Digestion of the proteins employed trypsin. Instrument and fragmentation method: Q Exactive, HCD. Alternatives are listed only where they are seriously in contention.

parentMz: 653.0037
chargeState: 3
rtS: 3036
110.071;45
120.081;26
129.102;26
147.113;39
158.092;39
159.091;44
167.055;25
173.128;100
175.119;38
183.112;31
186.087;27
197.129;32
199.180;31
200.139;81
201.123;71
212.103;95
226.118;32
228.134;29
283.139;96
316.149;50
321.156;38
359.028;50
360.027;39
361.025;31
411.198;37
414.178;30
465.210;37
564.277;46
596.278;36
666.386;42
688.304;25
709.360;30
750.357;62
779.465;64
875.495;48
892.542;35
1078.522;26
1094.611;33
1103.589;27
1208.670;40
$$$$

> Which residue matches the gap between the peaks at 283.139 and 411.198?
The gap amounts to 128.059; the matching residue is glutamine (Q) at residue mass 128.059.

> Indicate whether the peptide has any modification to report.
Yes - oxidation on M16.

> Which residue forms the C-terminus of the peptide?
K = lysine.

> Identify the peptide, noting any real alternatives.
NAPQNAIIGGASLWVM[Oxidation]NGK
Match confidence: confident, 99%

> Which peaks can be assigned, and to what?
129.102 (y1-18), 147.113 (y1), 158.092 (a2), 159.091 (immonium W), 186.087 (b2), 228.134 (int. IGG), 283.139 (b3), 411.198 (b4), 465.210 (y4), 564.277 (y5), 596.278 (b6), 709.360 (b7), 750.357 (y6), 1078.522 (y10)

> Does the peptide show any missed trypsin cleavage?
Count: 0.

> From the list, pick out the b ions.
b2, b3, b4, b6 and b7.